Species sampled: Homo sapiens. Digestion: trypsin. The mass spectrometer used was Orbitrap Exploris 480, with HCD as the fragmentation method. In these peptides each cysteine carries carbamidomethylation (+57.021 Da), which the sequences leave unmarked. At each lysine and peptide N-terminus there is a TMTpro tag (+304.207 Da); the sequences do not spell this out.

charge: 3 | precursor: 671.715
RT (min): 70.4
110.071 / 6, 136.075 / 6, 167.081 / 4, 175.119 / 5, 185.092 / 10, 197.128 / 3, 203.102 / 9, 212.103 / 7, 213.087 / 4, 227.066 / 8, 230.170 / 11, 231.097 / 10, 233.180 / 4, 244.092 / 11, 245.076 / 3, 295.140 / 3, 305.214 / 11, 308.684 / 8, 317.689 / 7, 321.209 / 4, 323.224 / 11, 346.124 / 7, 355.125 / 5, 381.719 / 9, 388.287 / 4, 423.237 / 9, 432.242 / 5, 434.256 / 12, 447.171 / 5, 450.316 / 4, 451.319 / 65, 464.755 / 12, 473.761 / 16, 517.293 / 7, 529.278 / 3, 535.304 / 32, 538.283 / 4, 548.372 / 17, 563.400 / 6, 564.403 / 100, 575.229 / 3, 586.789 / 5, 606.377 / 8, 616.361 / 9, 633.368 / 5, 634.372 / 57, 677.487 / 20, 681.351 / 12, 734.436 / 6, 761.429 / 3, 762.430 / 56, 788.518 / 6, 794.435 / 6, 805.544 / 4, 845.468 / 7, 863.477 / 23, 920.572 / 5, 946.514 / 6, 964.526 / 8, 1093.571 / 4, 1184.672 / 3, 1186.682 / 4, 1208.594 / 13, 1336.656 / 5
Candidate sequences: {"ETVQTTEDQILK": 0.99}
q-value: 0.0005; Neutral mass: 2012.123 Da; Order not fixed by the main ion series: none
Ion assignments:
451.319	y1 +K
564.403	y2 +L
677.487	y3 +I
805.544	y4 +Q
920.572	y5 +D
434.256	b1 +E
535.304	b2 +T
634.372	b3 +V
762.430	b4 +Q
863.477	b5 +T
964.526	b6 +T
1093.571	b7 +E
1208.594	b8 +D
1336.656	b9 +Q
788.518	y4-NH3
517.293	b2-H2O
616.361	b3-H2O
845.468	b5-H2O
946.514	b6-H2O
606.377	a3
734.436	a4
185.092	TT-H2O internal
203.102	TT internal
213.087	TE-H2O internal
227.066	ED-H2O internal
231.097	TE internal
244.092	DQ internal
245.076	ED internal
346.124	TED internal
447.171	TTED internal
305.214	whole tag